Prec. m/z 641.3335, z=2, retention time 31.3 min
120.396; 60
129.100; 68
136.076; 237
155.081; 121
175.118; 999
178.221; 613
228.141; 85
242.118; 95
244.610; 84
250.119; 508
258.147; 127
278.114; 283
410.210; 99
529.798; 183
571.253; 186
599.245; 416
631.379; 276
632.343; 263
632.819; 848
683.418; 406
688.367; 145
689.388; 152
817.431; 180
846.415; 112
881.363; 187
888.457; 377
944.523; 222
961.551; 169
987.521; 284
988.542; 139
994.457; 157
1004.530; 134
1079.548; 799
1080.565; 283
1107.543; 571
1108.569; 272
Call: NYVAEGPQILR with a sodium ion in place of a proton (+21.982 Da) (unlocalised) (confidence 90%)
Measured neutral mass: 1280.652 Da
Explained peaks: 175.118 [y1], 683.418 [y6], 278.114 [b2], 599.245 [b5], 881.363 [b8], 994.457 [b9], 1107.543 [b10], 817.431 [y7-NH3], 888.457 [y8-NH3], 987.521 [y9-NH3], 250.119 [a2], 1079.548 [a10], 632.819 [parent-NH3++], 155.081 [internal-GP], 136.076 [Imm-Y]

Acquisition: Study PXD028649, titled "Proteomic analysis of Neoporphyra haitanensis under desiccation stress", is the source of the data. The biological source of the sample is Pyropia haitanensis. Conditions of this sample: material: thalli; treatment: hydrated (control). The protease used was trypsin. These are HCD spectra acquired on Orbitrap Fusion Lumos.